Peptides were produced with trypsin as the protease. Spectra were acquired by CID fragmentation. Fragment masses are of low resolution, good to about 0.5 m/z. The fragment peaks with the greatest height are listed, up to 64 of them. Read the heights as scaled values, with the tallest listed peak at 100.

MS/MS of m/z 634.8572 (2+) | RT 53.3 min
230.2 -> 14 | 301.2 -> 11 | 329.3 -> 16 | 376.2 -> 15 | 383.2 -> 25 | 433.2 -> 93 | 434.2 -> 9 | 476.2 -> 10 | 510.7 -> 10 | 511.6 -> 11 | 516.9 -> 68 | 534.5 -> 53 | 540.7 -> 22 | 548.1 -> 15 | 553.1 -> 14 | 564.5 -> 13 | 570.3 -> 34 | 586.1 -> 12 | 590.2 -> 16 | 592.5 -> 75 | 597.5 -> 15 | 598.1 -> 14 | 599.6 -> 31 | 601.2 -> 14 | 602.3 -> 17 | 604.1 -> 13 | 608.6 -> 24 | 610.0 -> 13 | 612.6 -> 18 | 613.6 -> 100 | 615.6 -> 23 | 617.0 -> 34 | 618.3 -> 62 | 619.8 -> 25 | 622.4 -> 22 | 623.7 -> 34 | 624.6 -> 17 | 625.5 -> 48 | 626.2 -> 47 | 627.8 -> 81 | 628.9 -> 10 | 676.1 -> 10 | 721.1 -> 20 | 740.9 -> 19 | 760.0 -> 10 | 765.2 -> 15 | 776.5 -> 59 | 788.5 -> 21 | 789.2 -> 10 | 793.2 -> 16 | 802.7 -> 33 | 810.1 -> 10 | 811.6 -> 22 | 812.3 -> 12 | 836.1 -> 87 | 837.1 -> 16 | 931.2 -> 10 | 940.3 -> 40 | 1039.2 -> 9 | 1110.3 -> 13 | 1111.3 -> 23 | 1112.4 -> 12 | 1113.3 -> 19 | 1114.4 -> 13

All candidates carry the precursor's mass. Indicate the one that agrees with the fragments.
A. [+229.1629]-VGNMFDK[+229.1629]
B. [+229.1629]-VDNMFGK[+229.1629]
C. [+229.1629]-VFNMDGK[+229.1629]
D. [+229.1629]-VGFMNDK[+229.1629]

C, peptide [+229.1629]-VFNMDGK[+229.1629].

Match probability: 99%
Fragment ions:
433.2 → y2
836.1 → b5
625.5 → precursor-18^2+
940.3 → y6
721.1 → b4
837.1 → b5 isotope
590.2 → b3
793.2 → y5
329.3 → b1
376.2 → y1
548.1 → y3
301.2 → a1
476.2 → b2
434.2 → y2 isotope